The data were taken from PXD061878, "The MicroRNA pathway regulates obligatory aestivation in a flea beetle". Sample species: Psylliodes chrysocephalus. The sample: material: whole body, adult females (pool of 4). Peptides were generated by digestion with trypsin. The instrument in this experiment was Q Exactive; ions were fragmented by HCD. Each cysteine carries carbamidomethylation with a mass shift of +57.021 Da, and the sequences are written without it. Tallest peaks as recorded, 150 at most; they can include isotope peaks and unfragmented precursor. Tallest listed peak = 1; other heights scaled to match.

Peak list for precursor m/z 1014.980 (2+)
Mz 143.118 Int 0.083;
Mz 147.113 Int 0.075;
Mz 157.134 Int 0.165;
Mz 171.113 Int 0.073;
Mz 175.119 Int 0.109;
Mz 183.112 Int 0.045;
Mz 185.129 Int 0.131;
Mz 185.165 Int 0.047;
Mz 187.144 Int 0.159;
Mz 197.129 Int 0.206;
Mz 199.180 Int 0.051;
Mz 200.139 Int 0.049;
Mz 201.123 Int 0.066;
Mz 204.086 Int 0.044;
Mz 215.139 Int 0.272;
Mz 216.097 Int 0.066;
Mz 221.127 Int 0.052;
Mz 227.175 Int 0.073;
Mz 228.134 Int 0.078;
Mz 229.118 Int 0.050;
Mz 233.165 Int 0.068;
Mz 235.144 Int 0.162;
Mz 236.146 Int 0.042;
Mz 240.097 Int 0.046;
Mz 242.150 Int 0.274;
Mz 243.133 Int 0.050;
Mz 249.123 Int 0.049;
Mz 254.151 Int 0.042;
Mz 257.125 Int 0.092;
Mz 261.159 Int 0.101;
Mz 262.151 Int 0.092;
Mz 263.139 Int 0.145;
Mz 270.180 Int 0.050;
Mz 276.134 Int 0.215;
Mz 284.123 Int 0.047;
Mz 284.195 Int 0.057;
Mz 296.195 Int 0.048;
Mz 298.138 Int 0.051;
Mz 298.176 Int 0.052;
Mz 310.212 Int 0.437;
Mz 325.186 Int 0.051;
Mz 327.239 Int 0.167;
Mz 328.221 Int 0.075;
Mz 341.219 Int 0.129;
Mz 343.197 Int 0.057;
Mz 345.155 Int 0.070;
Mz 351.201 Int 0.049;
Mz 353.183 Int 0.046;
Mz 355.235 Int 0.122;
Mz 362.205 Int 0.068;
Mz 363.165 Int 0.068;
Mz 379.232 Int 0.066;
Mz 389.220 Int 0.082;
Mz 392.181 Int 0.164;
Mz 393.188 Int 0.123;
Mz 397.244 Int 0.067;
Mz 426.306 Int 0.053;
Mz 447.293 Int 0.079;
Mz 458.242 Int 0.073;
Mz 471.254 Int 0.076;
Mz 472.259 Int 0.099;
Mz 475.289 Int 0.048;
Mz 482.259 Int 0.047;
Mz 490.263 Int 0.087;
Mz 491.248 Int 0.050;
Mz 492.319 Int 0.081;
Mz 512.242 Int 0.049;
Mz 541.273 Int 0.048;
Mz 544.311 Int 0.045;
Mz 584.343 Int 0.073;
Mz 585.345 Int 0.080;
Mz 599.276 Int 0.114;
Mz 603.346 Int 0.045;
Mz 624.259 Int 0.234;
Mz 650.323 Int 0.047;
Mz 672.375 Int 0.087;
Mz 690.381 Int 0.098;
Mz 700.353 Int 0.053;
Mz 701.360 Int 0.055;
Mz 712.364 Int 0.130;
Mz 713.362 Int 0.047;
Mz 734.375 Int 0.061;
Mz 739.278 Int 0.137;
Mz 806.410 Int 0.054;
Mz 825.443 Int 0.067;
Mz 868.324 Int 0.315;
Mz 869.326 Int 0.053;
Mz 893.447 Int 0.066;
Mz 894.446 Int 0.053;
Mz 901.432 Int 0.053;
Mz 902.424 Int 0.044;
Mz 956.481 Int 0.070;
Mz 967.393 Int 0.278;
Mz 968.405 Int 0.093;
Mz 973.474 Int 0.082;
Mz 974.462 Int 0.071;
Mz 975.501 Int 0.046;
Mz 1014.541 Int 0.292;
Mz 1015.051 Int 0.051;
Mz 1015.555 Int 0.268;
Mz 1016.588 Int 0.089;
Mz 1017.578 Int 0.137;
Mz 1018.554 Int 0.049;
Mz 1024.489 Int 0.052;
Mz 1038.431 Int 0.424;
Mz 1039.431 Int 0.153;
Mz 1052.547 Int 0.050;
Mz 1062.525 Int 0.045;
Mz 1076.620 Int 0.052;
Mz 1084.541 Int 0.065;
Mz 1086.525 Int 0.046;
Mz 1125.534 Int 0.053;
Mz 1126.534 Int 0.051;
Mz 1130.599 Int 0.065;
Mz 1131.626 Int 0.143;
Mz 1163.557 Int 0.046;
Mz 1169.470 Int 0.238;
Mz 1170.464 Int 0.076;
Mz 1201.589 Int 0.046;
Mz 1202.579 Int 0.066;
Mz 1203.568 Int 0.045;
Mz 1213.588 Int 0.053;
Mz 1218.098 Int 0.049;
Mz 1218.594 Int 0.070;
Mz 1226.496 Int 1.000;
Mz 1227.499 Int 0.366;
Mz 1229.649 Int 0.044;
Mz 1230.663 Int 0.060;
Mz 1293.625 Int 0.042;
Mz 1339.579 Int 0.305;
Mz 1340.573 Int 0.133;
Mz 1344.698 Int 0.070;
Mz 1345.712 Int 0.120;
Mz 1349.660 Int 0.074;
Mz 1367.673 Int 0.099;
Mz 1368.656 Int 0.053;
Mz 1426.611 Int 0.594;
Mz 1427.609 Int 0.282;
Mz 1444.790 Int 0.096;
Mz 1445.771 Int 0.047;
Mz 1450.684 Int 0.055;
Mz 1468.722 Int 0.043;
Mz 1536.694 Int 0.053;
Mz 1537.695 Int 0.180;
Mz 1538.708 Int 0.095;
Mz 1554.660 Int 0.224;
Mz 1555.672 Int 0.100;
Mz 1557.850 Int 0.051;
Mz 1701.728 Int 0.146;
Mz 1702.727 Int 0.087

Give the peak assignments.
175.119 y1 +R
262.151 y2 +S
624.259 y5 +CAM
739.278 y6 +D
868.324 y7 +E
967.393 y8 +V
1038.431 y9 +A
1169.470 y10 +M
1226.496 y11 +G
1339.579 y12 +L
1426.611 y13 +S
1554.660 y14 +Q
1701.728 y15 +F
215.139 b2 +IT
328.221 b3 +I
475.289 b4 +F
603.346 b5 +Q
690.381 b6 +S
197.129 b2-H2O
310.212 b3-H2O
585.345 b5-H2O
672.375 b6-H2O
187.144 a2
447.293 a4
143.118 internal-LG-CO
171.113 internal-LG
183.112 internal-SL-H2O
201.123 internal-SL
216.097 internal-QS
229.118 internal-VE
233.165 internal-IF-CO
261.159 internal-IF
276.134 internal-FQ
345.155 internal-FQS-H2O
362.205 internal-TIF
363.165 internal-FQS
389.220 internal-IFQ
490.263 internal-TIFQ
869.326 y7 iso1
968.405 y8 iso1
1039.431 y9 iso1
1170.464 y10 iso1
1227.499 y11 iso1
1340.573 y12 iso1
1427.609 y13 iso1
1555.672 y14 iso1
1702.727 y15 iso1

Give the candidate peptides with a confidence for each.
ITIFQSLGMAVEDCAMSR, 0.99